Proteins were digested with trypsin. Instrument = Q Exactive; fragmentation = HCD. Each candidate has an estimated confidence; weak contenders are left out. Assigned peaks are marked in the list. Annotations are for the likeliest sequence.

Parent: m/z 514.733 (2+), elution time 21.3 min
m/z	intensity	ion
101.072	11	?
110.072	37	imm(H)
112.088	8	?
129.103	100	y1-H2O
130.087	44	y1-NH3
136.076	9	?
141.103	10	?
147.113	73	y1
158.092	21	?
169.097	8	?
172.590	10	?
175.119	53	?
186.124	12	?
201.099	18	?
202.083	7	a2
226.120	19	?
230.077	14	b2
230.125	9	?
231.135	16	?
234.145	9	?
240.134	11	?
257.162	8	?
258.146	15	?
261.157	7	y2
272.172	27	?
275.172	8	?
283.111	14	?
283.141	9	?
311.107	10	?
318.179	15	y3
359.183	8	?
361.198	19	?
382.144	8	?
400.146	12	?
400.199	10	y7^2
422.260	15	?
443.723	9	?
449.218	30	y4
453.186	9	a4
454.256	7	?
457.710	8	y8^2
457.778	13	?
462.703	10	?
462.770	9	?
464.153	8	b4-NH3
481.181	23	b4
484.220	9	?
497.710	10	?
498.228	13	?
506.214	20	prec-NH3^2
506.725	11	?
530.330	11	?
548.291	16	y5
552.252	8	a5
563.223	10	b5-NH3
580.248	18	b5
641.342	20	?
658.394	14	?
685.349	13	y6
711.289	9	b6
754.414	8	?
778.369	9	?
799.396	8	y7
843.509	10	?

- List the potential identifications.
    NDNHVMGNK (99%)

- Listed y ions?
  y1, y2, y3, y4, y5, y6, y7 and y8.

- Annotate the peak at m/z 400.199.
  The signal at m/z 400.199 is annotated y7^2: the last 7 residues (NHVMGNK), charge 2+.

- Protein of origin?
  Leucine rich repeats and calponin homology domain containing 2 (LRCH2, A0A8V0Z782, Gallus gallus), residues 394 to 402.

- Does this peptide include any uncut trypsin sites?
  None were missed.